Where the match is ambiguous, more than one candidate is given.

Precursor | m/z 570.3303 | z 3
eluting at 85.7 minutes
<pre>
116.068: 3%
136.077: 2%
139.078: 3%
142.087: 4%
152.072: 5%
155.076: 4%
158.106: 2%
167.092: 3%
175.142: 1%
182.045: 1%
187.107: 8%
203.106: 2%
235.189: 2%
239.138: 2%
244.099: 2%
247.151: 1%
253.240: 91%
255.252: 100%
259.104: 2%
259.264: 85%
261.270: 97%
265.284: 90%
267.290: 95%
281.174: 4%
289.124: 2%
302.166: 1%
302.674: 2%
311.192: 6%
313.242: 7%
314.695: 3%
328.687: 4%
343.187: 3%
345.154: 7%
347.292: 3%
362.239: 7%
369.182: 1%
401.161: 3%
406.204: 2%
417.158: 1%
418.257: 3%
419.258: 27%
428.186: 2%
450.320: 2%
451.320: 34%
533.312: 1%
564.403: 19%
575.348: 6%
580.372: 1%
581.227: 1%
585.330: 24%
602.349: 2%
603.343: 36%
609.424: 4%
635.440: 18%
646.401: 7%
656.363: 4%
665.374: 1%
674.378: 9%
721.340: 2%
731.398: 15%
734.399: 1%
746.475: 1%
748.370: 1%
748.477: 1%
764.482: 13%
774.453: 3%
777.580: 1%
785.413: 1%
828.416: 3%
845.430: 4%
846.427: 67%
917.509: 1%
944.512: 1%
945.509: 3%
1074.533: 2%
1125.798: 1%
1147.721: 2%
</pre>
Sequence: (+304.21)-GGPSAGDVEAIK(+304.21)
Estimated probability: 99%
Formula: C62[13C]14H127N15[15N]4O24
Calculated mass: 1707.9652 Da
Precursor mass error: +2.2 ppm
Cleavages seen: 10 of 11
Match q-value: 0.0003
Peak labels: b1+ = 362.239, b2+ = 419.258, y1+ = 451.320, y2+ = 564.403, a4+ = 575.348, b4-H2O+ = 585.330, b4+ = 603.343, y3+ = 635.440, b5-H2O+ = 656.363, y11-H2O++ = 665.374, b5+ = 674.378, b6+ = 731.398, y4-H2O+ = 746.475, y4+ = 764.482, b7-H2O+ = 828.416, b7+ = 846.427, b9+ = 1074.533

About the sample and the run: Sampled organism(s): Cricetulus griseus. Sample details: run type: fraction series; strain: CHO-K1 GS; material: cells; extract: tryptic peptides, high pH reversed-phase fraction; fraction: fraction 2. The protease here was trypsin. For these measurements the instrument was timsTOF Pro.